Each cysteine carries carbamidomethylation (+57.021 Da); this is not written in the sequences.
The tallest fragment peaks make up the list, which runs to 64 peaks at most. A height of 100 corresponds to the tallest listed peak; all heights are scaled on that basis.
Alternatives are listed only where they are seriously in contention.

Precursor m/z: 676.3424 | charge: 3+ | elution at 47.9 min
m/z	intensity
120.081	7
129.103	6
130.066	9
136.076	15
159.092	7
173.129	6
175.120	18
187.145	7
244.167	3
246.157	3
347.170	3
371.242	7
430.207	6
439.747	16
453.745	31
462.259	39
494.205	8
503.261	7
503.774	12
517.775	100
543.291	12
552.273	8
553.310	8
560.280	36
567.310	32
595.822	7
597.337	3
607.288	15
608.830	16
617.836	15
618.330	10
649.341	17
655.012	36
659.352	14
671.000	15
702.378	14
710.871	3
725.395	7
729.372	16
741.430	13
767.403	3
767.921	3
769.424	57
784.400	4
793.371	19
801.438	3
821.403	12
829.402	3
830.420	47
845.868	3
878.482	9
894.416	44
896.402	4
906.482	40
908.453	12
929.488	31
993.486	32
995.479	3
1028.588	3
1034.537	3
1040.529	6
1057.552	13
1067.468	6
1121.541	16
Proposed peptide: TLRPETAHQVTWLM[+15.9949]GDR
Chance of being right: 99%
PTMs: oxidation on M14
Molecular formula: C87H139N27O27S
Calculated mass: 2026.0054 Da
Intensity explained: 68%
Termini: one end was not made by the enzyme
Order not fixed by the main ion series: T1-R3, P4-E5, T6-A7, G15-D16
Peaks accounted for:
| m/z | ion |
|---|---|
| 517.775 | b9++ |
| 769.424 | b7 |
| 830.420 | y7-CH4SO |
| 894.416 | y7 |
| 906.482 | b8 |
| 655.012 | prec-CH4SO+++ |
| 993.486 | y8 |
| 567.310 | b10++ |
| 453.745 | b8++ |
| 929.488 | y8-CH4SO |
| 793.371 | y6 |
| 175.120 | y1 |
| 608.830 | b11-H2O++ |
| 1121.541 | y9 |
| 729.372 | y6-CH4SO |
| 607.288 | y5 |
| 617.836 | b11++ |
| 1057.552 | y9-CH4SO |
| 741.430 | a7 |
| 543.291 | y5-CH4SO |
| 878.482 | a8 |
| 494.205 | y4 |
| 552.273 | y9-H2O++ |
| 371.242 | b3 |
| 159.092 | Imm-W |
| 187.145 | a2 |
| 430.207 | y4-CH4SO |
| 710.871 | b12++ |
| 347.170 | y3 |
| 597.337 | b5 |
| 1034.537 | b9 |

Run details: Digestion of the proteins employed trypsin. The peptide ions were fragmented by HCD; the mass spectrometer was Q Exactive.